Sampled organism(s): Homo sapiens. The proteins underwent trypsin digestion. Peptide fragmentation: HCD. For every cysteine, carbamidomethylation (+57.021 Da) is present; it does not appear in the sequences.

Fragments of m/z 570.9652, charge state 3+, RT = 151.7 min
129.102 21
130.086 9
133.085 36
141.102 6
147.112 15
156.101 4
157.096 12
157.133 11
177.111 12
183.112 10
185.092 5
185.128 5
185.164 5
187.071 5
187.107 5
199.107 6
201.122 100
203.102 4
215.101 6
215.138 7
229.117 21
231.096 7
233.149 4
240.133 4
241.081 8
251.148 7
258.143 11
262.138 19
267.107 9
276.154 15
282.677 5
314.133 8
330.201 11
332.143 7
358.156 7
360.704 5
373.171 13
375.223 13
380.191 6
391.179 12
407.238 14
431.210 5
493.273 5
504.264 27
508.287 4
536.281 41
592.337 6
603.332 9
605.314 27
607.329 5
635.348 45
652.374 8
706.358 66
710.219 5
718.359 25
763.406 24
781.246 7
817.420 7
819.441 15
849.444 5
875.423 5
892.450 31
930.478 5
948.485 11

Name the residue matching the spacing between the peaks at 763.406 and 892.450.
Gap: 129.044 | Match: glutamate (E) | Residue mass: 129.043

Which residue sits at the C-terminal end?
Lysine (K)

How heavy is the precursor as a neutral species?
Mass (neutral) 1709.874 Da, computed as (m/z − 1.00728) × 3.

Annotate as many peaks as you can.
147.112 → y1
276.154 → y2
375.223 → y3
504.264 → y4
605.314 → y5
706.358 → y6
819.441 → y7
948.485 → y8
157.096 → b1
407.238 → b3
536.281 → b4
635.348 → b5
763.406 → b6
892.450 → b7
130.086 → y1-NH3
258.143 → y2-H2O
930.478 → y8-H2O
875.423 → b7-NH3
129.102 → a1
508.287 → a4
185.092 → internal TT-H2O
201.122 → internal EV-CO
203.102 → internal TT
215.138 → internal LT
229.117 → internal EV
231.096 → internal TE
251.148 → internal LH
267.107 → internal HE
314.133 → internal TTE-H2O
332.143 → internal TTE
380.191 → internal LHE
431.210 → internal TTEV

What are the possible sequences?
{"(+43.01)-LLHEVQELTTEVEK": "very strong"}

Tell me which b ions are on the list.
b1, b3, b4, b5, b6 and b7.

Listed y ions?
y1, y2, y3, y4, y5, y6, y7 and y8.

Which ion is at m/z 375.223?
The ion y3 gives the peak at m/z 375.223; it corresponds to the last 3 residues (VEK), charge 1+.